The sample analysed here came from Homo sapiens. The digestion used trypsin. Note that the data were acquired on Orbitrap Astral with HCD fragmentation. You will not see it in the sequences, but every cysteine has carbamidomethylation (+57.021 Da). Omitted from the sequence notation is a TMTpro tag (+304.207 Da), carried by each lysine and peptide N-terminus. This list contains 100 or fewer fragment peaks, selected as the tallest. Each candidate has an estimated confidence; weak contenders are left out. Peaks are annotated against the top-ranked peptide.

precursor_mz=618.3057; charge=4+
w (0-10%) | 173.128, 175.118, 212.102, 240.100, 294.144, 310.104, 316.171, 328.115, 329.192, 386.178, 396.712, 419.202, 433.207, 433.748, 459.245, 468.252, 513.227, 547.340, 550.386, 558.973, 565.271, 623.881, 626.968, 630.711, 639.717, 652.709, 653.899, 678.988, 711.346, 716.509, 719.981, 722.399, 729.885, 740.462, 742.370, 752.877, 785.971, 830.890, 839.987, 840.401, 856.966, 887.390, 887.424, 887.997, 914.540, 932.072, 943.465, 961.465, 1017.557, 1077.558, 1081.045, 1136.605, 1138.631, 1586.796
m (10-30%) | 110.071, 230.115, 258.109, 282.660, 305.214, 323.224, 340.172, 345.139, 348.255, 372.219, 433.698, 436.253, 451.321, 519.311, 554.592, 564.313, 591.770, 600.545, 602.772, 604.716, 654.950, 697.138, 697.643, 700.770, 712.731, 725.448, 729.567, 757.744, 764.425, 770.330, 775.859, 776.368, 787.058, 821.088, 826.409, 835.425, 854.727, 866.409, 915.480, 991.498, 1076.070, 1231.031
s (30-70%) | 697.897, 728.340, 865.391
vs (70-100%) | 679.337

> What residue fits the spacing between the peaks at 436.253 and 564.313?
The peaks are 128.060 apart, matching glutamine (Q) with residue mass 128.059.

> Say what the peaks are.
y1 +R at 175.12; y4 +ENF at 565.27; y5 +Y at 728.34; y6 +H at 865.39; y6^2 at 433.21; y11^2 at 711.35; y12^2 +E at 775.86; y16^3 at 678.99; b1 +M at 436.25; b2 +Q at 564.31; b3 +D at 679.34; y3-NH3 at 419.20; y7-NH3 at 961.47; y9-NH3^2 at 602.77; y13-H2O^2 at 830.89; y14-H2O^2 at 887.42; internal-TQD at 345.14; imm(H) at 110.07; tag ion at 305.21; y12^2+i at 776.37

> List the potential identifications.
MQDLQEVTQDLHYENFR 99%

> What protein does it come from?
Septin-2 (SEPTIN2, Q15019), residues 284 to 300.

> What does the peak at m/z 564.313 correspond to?
At m/z 564.313: b2, corresponding to the first 2 residues (MQ), charge 1+.

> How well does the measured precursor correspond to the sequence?
We calculate m/z 618.3053, so the error is +0.7 ppm.